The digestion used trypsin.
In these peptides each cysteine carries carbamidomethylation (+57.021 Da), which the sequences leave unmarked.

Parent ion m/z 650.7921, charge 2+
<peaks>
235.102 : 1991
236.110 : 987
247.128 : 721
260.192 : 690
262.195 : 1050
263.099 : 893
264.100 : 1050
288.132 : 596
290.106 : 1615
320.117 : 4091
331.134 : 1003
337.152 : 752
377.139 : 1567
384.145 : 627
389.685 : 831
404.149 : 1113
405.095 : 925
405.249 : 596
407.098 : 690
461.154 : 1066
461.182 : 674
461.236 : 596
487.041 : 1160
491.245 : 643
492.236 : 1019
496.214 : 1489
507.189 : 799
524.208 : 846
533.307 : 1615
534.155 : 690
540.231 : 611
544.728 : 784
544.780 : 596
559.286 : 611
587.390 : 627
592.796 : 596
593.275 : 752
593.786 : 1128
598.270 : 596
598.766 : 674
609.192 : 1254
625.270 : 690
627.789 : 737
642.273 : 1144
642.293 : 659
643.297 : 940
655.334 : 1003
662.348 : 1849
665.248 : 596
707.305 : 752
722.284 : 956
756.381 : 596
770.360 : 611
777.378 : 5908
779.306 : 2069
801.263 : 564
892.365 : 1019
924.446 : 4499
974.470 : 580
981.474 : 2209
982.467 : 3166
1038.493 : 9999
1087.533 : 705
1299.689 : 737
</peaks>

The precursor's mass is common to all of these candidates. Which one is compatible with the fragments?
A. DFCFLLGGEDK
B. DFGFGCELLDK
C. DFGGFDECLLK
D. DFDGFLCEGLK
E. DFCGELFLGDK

Chosen: C (DFGGFDECLLK).

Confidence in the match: very high, 99%
Explained peaks: 235.102 (a2), 260.192 (y2), 263.099 (b2), 320.117 (b3), 377.139 (b4), 491.245 (y8++), 496.214 (a5), 524.208 (b5), 533.307 (y4), 593.275 (y10++), 642.293 (precursor-NH3++), 662.348 (y5), 777.378 (y6), 924.446 (y7), 981.474 (y8), 1038.493 (y9)